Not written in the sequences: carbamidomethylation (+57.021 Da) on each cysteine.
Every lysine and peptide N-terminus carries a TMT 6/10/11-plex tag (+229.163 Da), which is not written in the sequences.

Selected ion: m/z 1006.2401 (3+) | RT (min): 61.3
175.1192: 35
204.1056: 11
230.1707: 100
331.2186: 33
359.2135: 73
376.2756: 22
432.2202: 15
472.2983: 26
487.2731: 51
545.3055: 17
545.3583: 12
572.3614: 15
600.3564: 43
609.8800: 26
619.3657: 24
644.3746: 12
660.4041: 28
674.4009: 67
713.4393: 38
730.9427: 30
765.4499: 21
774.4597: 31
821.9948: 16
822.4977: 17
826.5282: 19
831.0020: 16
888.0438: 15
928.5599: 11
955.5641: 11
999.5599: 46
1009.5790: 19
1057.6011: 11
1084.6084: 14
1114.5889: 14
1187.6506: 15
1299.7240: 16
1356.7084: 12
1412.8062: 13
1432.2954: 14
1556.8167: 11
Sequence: ELFLKEEISLLEDLNQVIE[+14.0157]NR, 85%
PTMs: methylation on E19
Molecular formula: C130[13C]8H228N30[15N]2O42
Monoisotopic mass: 3015.6898 Da
Error: +2.9 ppm
Explained intensity: 67%
Backbone bonds with an ion: 15 of 20
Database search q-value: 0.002
Protein match: Sarcalumenin (Srl, Q7TQ48)
Position in protein: 304-324
Taxon: Mus musculus
Residues whose order the peaks leave open: L4-K5, L11-E12, L14-Q16, E19-N20
Ions assigned:
mz,ion
230.1707,cleaved tag
359.2135,b1
674.4009,b7++
999.5599,y8
175.1192,y1
331.2186,a1
774.4597,b9++
730.9427,b8++
472.2983,b2
609.8800,b6++
619.3657,b3
765.4499,b9-H2O++
1009.5790,b13++
822.4977,b10-H2O++ isotope
545.3055,y4
831.0020,b10++
821.9948,b10-H2O++
432.2202,y3
1114.5889,y9
1412.8062,b20-H2O++
644.3746,y5
1356.7084,y11
545.3583,b5++
1057.6011,b14-NH3++

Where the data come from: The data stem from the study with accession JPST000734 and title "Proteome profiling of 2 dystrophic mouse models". The specimen is from Mus musculus. enzyme=trypsin. For these measurements the instrument was Q Exactive and fragmentation was done by HCD.